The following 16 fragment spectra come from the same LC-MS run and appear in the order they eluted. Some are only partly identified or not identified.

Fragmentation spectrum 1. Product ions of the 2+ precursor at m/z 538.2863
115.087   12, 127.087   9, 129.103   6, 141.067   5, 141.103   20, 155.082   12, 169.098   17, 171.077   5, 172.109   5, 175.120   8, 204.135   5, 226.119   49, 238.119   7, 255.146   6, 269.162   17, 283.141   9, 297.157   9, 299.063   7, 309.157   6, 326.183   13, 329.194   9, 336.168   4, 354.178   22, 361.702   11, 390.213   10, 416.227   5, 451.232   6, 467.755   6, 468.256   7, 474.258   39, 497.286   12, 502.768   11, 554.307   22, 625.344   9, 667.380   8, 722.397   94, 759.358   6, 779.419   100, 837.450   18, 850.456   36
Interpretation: AGPAGPAGPAGPR (prob. 99%)
Labelled peaks:
- y1, 175.120
- y3, 329.194
- y5, 497.286
- y6, 554.307
- y7, 625.344
- y8, 722.397
- y8^2, 361.702
- y9, 779.419
- y9^2, 390.213
- y10, 850.456
- y11^2, 474.258
- y12^2, 502.768
- b3, 226.119
- b4, 297.157
- b5, 354.178
- b6, 451.232
- y2-17, 255.146
- b5-18, 336.168
- a4, 269.162
- a5, 326.183
- internal GP-28, 127.087
- internal PA-28, 141.103
- internal GP, 155.082
- internal PA, 169.098
- internal GPAG, 283.141

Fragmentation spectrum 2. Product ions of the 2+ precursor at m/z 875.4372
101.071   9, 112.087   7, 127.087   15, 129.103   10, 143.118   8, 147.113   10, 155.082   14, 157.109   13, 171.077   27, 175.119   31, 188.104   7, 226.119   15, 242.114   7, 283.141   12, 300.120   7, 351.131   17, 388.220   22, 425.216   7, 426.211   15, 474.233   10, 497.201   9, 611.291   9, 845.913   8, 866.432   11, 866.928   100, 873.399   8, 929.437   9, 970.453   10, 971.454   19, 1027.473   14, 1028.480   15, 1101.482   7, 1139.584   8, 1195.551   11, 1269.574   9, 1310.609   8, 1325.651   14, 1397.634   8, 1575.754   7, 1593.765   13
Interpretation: RGPNGEAGSAGPSGPP[+15.9949]GLR (prob. 35%) / another sequence or form (prob. 65%)
Labelled peaks:
- y1, 175.119
- y13, 1139.584
- y15, 1325.651
- y18, 1593.765
- b6, 611.291
- b14, 1195.551
- b18, 1575.754
- y1-18, 157.109
- p-18^2, 866.432
- p-17^2, 866.928
- internal AGP, 226.119
- internal GPS, 242.114
- Imm-R-17, 112.087

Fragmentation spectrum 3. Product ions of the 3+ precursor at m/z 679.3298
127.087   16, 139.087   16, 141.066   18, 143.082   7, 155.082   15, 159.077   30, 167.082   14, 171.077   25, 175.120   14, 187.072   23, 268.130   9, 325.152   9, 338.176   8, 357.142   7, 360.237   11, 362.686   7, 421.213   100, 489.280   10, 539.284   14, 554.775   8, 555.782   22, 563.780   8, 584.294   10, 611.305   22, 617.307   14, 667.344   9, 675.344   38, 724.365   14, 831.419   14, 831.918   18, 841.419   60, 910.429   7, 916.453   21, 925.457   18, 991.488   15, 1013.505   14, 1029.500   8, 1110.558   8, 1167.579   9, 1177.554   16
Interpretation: GEP[+15.9949]GP[+15.9949]TGIQGPPGP[+15.9949]AGEEGKR (prob. 35%) / GEP[+15.9949]GP[+15.9949]TGIQGPP[+15.9949]GPAGEEGKR (prob. 35%) / another sequence or form (prob. 30%)
Labelled peaks (top candidate):
- y1, 175.120
- y3, 360.237
- y4, 489.280
- y6, 675.344
- y6^2, 338.176
- y9, 916.453
- y10, 1013.505
- y11, 1110.558
- y11^2, 555.782
- y12, 1167.579
- y12^2, 584.294
- y19^2, 925.457
- y19^3, 617.307
- b2, 187.072
- b4, 357.142
- b13, 1177.554
- y8-18, 841.419
- y8-18^2, 421.213
- y15-18^2, 724.365
- y17-18^2, 831.419
- y17-17^2, 831.918
- a2, 159.077
- internal GP-28, 127.087
- internal P[+15.9949]G-28, 143.082
- internal GP, 155.082
- internal P[+15.9949]G, 171.077
- internal PGP[+15.9949], 268.130

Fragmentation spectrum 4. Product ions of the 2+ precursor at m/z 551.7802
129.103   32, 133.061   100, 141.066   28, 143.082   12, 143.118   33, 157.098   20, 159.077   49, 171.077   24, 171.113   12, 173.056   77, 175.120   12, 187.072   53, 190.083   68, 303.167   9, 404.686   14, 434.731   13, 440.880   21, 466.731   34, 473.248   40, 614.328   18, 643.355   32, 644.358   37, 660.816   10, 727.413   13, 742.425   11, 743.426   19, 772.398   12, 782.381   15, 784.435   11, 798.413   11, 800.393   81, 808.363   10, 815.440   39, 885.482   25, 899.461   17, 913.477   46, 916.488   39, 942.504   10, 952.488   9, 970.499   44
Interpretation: GETGLRGEIGN (prob. 99%)
Labelled peaks:
- y1, 133.061
- y2, 190.083
- y3, 303.167
- y8, 815.440
- y9, 916.488
- b2, 187.072
- b6, 614.328
- b8, 800.393
- b9, 913.477
- b10, 970.499
- y2-17, 173.056
- y8-17, 798.413
- y9-17, 899.461
- b8-18, 782.381
- b10-18, 952.488
- a2, 159.077
- a8, 772.398
- a9, 885.482
- a10, 942.504
- internal GL-28, 143.118
- internal GL, 171.113

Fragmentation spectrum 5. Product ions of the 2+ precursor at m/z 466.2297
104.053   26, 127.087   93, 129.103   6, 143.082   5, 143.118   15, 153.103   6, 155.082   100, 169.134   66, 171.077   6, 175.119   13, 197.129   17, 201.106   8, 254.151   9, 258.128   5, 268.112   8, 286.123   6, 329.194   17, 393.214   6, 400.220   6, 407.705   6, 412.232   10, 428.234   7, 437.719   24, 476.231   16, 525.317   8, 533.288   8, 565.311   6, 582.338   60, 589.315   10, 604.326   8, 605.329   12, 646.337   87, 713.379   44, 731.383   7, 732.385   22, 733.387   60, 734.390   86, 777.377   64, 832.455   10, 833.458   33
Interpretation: GPMGLM[+15.9949]GPR (prob. 99%)
Labelled peaks:
- y1, 175.119
- y3, 329.194
- y4, 476.231
- y5, 589.315
- y6, 646.337
- y7, 777.377
- y8^2, 437.719
- b2, 155.082
- b3, 286.123
- y4-64, 412.232
- y5-64, 525.317
- y6-64, 582.338
- y7-64, 713.379
- b3-18, 268.112
- a2, 127.087
- a3, 258.128
- Imm-M, 104.053

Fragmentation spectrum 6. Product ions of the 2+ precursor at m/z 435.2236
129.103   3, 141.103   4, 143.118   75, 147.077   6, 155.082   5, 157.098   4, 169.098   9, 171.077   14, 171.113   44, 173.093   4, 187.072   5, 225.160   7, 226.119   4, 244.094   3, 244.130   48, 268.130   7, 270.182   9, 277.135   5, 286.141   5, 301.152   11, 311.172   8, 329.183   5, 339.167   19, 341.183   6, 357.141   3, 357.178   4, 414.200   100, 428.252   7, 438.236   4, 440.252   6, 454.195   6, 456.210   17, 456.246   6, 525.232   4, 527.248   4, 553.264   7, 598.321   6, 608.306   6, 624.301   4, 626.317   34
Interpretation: TVAAAPDPQ (prob. 98%)
Labelled peaks:
- y1, 147.077
- y2, 244.130
- y4, 456.210
- y5, 527.248
- b7, 626.317
- y2-18, 226.119
- b7-18, 608.306
- a7, 598.321
- internal AAAP, 311.172

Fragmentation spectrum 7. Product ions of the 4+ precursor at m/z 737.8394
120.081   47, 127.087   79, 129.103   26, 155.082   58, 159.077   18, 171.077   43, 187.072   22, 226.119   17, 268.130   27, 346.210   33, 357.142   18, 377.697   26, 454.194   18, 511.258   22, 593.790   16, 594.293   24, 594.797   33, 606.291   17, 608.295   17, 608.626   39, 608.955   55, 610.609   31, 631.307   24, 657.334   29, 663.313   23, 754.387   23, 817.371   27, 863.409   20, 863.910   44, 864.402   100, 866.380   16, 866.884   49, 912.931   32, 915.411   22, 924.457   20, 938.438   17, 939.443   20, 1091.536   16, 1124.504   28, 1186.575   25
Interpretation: GEP[+15.9949]GPP[+15.9949]GPAGFAGPP[+15.9949]GADGQP[+15.9949]GAKGEP[+15.9949]GDAGAK (prob. 35%) / another sequence or form (prob. 65%)
Labelled peaks:
- y4, 346.210
- y7, 631.307
- y9, 817.371
- y13, 1186.575
- y13^2, 593.790
- y19^2, 864.402
- y20^2, 912.931
- y20^3, 608.955
- b2, 187.072
- b4, 357.142
- b5, 454.194
- b13, 1124.504
- y1-18, 129.103
- a2, 159.077
- internal GPA, 226.119
- internal P[+15.9949]GP, 268.130
- Imm-F, 120.081

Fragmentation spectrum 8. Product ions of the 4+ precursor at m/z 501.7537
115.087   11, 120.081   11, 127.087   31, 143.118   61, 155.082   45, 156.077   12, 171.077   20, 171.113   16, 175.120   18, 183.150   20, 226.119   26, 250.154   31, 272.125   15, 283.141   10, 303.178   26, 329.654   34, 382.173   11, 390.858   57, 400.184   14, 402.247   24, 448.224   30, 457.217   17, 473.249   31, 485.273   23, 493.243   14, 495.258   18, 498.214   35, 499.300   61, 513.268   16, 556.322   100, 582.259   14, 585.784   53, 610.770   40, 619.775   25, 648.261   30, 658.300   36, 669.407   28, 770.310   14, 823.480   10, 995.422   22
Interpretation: N[+0.9840]GDRGETGPAGPAGPIGPVGAR (prob. 75%) / another sequence or form (prob. 25%)
Labelled peaks:
- y1, 175.120
- y3, 303.178
- y4, 402.247
- y5, 499.300
- y5^2, 250.154
- y6, 556.322
- y7, 669.407
- y9, 823.480
- b14^2, 619.775
- b8-18, 770.310
- b11-18, 995.422
- b11-18^2, 498.214
- b13-18^2, 582.259
- b14-18^2, 610.770
- internal GP-28, 127.087
- internal IG-28, 143.118
- internal GP, 155.082
- internal IG, 171.113
- internal GPA, 226.119
- internal GPAG, 283.141

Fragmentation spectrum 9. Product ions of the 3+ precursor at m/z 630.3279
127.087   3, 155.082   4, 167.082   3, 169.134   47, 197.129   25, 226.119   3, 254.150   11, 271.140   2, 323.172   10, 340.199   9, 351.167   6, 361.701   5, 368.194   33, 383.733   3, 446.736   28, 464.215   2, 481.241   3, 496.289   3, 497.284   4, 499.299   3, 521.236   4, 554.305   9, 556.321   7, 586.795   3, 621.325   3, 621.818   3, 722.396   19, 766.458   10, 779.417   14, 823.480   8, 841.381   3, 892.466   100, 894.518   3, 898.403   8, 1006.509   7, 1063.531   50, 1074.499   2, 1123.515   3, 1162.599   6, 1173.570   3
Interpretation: GDRGETGPAGPAGPIGPVGAR (prob. 90%)
Labelled peaks:
- y5, 499.299
- y6, 556.321
- y8, 766.458
- y8^2, 383.733
- y9, 823.480
- y10, 894.518
- y11^2, 496.289
- b9, 841.381
- b10, 898.403
- b13, 1123.515

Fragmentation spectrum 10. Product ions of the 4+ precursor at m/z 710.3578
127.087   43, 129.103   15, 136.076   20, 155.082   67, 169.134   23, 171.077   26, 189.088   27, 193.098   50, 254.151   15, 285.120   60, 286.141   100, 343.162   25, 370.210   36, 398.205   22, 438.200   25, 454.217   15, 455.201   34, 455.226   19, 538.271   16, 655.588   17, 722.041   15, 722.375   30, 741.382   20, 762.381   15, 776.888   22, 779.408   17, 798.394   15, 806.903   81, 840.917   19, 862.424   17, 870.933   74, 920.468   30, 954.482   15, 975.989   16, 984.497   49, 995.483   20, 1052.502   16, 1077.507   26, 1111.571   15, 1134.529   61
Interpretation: GYP[+15.9949]GNIGPVGAVGAP[+15.9949]GP[+15.9949]HGPVGP[+15.9949]TGKHGNR (prob. 10%) / GYP[+15.9949]GNIGPVGAVGAP[+15.9949]GP[+15.9949]HGP[+15.9949]VGPTGKHGNR (prob. 10%) / GYP[+15.9949]GNIGPVGAVGAP[+15.9949]GPHGP[+15.9949]VGP[+15.9949]TGKHGNR (prob. 10%) / another sequence or form (prob. 70%)
Labelled peaks (top candidate):
- y16^2, 806.903
- y16^3, 538.271
- y18^2, 870.933
- y19^2, 920.468
- y21^2, 984.497
- y23^3, 722.041
- y16-17^2, 798.394
- y18-17^2, 862.424
- y21-17^2, 975.989
- a2, 193.098
- internal GPV, 254.151
- internal P[+15.9949]GN, 285.120
- internal P[+15.9949]GNI, 398.205
- internal P[+15.9949]GNIG, 455.226
- Imm-Y, 136.076
- y23^3 iso1, 722.375

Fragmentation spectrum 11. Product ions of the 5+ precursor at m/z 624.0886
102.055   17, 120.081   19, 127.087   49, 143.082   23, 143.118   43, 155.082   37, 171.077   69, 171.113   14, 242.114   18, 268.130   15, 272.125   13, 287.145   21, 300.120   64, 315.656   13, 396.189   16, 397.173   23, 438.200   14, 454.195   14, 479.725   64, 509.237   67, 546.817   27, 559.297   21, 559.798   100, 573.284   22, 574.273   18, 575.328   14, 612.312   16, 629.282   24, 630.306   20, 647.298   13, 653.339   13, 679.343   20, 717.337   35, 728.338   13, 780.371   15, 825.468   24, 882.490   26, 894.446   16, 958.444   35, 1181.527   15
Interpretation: GLP[+15.9949]GPP[+15.9949]GAP[+15.9949]GPQGFQGPP[+15.9949]GEP[+15.9949]GEP[+15.9949]GASGPM[+15.9949]GPR (prob. 15%) / GLP[+15.9949]GPP[+15.9949]GAP[+15.9949]GPQGFQGPP[+15.9949]GEP[+15.9949]GEP[+15.9949]GASGP[+15.9949]MGPR (prob. 5%) / GLP[+15.9949]GPP[+15.9949]GAP[+15.9949]GPQGFQGPP[+15.9949]GEP[+15.9949]GEP[+15.9949]GASGPMGP[+15.9949]R (prob. 5%) / another sequence or form (prob. 75%)
Labelled peaks (top candidate):
- y5, 573.284
- y5^2, 287.145
- y6, 630.306
- y6^2, 315.656
- y7, 717.337
- y10, 958.444
- y10^2, 479.725
- y13^2, 629.282
- b2, 171.113
- b8, 679.343
- y7-64, 653.339
- y10-64, 894.446
- a2, 143.118
- internal P[+15.9949]GA, 242.114
- internal P[+15.9949]GP, 268.130
- internal P[+15.9949]GE, 300.120
- internal P[+15.9949]GPQ, 396.189
- internal PP[+15.9949]GE, 397.173
- internal P[+15.9949]GPP[+15.9949]G, 438.200
- internal P[+15.9949]GPP[+15.9949]GA, 509.237
- Imm-E, 102.055
- Imm-F, 120.081

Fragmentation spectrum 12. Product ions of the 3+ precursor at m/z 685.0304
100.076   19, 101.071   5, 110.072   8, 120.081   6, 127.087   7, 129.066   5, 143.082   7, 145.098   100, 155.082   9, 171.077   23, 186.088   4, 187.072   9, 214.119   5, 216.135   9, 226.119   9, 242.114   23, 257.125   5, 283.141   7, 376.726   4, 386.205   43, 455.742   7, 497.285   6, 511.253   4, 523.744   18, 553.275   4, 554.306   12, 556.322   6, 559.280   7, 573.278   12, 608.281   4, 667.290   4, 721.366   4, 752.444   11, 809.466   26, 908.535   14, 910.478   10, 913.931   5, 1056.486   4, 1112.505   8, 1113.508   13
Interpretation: HGNRGEP[+15.9949]GPAGVVGPVGAVGPR (prob. 35%) / another sequence or form (prob. 65%)
Labelled peaks:
- y6, 556.322
- y8, 752.444
- y8^2, 376.726
- y9, 809.466
- y10, 908.535
- b11^2, 523.744
- b12^2, 573.278
- internal GPA, 226.119
- internal GPAG, 283.141
- Imm-H, 110.072

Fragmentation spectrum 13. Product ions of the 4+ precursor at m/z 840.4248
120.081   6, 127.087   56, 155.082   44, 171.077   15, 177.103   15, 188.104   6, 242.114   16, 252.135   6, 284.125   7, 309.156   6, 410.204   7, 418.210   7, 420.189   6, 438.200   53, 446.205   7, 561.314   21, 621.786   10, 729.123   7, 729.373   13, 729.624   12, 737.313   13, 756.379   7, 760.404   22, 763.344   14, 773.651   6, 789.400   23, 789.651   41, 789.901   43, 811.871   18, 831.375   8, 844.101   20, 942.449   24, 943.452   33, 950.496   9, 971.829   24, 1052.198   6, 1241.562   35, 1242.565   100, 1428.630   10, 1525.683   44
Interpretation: GFP[+15.9949]GAP[+15.9949]GNVGPAGKEGPM[+15.9949]GLP[+15.9949]GIDGRP[+15.9949]GPIGPAGAR (prob. 15%) / GFP[+15.9949]GAP[+15.9949]GNVGPAGKEGP[+15.9949]MGLP[+15.9949]GIDGRP[+15.9949]GPIGPAGAR (prob. 10%) / GFP[+15.9949]GAP[+15.9949]GNVGP[+15.9949]AGKEGPMGLP[+15.9949]GIDGRP[+15.9949]GPIGPAGAR (prob. 5%) / another sequence or form (prob. 70%)
Labelled peaks (top candidate):
- y12^2, 561.314
- y16^2, 760.404
- y27^3, 844.101
- y31^3, 971.829
- y34^3, 1052.198
- y34^4, 789.400
- b5, 446.205
- a2, 177.103
- a5, 418.210
- Imm-F, 120.081
- y34^4 iso1, 789.651
- y34^4 iso2, 789.901

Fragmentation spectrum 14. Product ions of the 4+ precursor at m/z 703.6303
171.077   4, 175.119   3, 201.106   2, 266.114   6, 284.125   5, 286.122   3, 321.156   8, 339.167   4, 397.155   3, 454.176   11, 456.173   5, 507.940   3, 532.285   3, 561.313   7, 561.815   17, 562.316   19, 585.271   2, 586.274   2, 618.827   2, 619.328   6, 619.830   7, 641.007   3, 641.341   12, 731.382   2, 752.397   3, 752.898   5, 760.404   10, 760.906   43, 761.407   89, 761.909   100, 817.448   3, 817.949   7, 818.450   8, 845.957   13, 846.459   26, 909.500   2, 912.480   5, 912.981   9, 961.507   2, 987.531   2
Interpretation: GAAGLP[+15.9949]GVAGAP[+15.9949]GLP[+15.9949]GPRGIP[+15.9949]GPVGAAGATGAR (prob. 30%) / another sequence or form (prob. 70%)
Labelled peaks:
- y1, 175.119
- y6, 532.285
- y9, 731.382
- y19^2, 845.957
- y22^2, 987.531
- y11-18, 909.500

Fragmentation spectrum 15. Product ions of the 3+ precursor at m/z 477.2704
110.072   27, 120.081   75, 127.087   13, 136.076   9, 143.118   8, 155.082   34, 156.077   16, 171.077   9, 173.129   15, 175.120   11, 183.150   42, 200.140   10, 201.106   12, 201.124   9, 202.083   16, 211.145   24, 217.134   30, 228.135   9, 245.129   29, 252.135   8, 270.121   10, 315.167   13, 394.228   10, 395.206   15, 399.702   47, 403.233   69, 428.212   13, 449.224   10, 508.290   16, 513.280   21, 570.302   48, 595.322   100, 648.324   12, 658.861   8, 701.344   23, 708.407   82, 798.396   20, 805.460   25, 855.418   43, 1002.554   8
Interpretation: LSNLLQLHLQHN (prob. 80%) / another sequence or form (prob. 20%)
Labelled peaks:
- y2, 270.121
- y5, 648.324
- y8, 1002.554
- y11^2, 658.861
- b2, 201.124
- b3, 315.167
- a2, 173.129
- Imm-H, 110.072

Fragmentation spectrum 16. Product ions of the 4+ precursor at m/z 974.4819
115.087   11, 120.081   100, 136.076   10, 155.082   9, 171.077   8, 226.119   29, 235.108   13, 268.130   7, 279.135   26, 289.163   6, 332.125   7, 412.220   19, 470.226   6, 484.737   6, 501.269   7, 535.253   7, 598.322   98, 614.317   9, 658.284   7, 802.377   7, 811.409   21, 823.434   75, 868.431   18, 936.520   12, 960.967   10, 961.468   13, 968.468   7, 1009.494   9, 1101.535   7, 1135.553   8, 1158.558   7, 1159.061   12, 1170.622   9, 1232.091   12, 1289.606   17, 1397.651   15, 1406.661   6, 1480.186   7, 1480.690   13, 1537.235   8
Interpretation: GRTGDAGPVGPP[+15.9949]GPP[+15.9949]GPP[+15.9949]GPPGPPSGGFDFSFLPQPPQEK (prob. 10%) / GRTGDAGPVGPP[+15.9949]GPPGPP[+15.9949]GPP[+15.9949]GPPSGGFDFSFLPQPPQEK (prob. 10%) / GRTGDAGPVGPP[+15.9949]GPP[+15.9949]GPPGPP[+15.9949]GPPSGGFDFSFLPQPPQEK (prob. 10%) / another sequence or form (prob. 70%)
Labelled peaks (top candidate):
- y4, 501.269
- y5, 598.322
- y7, 823.434
- y7^2, 412.220
- y8, 936.520
- y10, 1170.622
- b9, 811.409
- b10, 868.431
- b13, 1135.553
- b22^2, 960.967
- b23^2, 1009.494
- b25^2, 1101.535
- b27^2, 1158.558
- b28^2, 1232.091
- b29^2, 1289.606
- b31^2, 1406.661
- b32^2, 1480.186
- b31-18^2, 1397.651
- internal GP, 155.082
- internal P[+15.9949]G, 171.077
- internal PQ, 226.119
- internal FS, 235.108
- internal GPP[+15.9949], 268.130
- internal PP[+15.9949]GPP[+15.9949]G, 535.253
- Imm-F, 120.081
- b22^2 iso1, 961.468
- b27^2 iso1, 1159.061
- b32^2 iso1, 1480.690

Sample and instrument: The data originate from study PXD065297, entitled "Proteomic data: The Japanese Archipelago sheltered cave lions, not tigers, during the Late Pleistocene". Recorded for this sample: organism: Panthera leo; material: bone; setting: modern museum specimen; extract: ammonium bicarbonate extraction, trypsin digestion. Protease for the digest: trypsin. Spectra from Orbitrap Exploris 480, fragmentation method HCD.